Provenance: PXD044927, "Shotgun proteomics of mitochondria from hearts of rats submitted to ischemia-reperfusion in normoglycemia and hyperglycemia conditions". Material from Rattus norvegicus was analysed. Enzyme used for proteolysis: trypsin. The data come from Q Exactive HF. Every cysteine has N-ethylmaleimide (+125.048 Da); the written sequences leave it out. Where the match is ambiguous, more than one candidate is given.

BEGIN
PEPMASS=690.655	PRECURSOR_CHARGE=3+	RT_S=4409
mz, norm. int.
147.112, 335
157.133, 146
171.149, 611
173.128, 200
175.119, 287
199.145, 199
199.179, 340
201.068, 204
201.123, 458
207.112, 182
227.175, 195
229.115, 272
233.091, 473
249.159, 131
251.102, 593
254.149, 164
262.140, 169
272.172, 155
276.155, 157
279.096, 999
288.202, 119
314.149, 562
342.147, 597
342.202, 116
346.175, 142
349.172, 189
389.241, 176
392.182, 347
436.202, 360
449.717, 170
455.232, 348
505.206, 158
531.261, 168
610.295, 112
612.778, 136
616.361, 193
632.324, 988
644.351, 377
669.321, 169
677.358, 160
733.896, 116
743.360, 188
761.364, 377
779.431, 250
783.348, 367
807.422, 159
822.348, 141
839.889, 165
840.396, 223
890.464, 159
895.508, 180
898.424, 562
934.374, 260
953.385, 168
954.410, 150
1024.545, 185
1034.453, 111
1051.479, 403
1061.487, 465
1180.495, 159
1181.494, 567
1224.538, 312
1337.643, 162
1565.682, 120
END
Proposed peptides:
  YDLLCLYYHEPVSSDK (confident, 99%)
PTMs: only the fixed ones; Chemical formula: C95H136N20O30S; Protein: Calsequestrin-2 (Casq2, P51868); Position in protein: 49-64; Species: Rattus norvegicus; Observed mass: 2068.943 Da
Identified fragments:
y_1 147.11
internal-LL-28 199.18
internal-DL-28 201.12
internal-LL 227.18
internal-DL 229.12
a_2 251.10
y_2 262.14
b_2 279.10
internal-LC 342.15
internal-DLL 342.20
y_3 349.17
b_3 392.18
y_4 436.20
y_8^2 449.72
internal-LLC 455.23
internal-CLY 505.21
y_10^2 612.78
y_6 632.32
y_11^2 669.32
y_7-18 743.36
y_7 761.36
y_12^2 783.35
y_13^2 839.89
y_13^2+i 840.40
y_8 898.42
y_9 1061.49
y_10 1224.54
y_11 1337.64
y_12 1565.68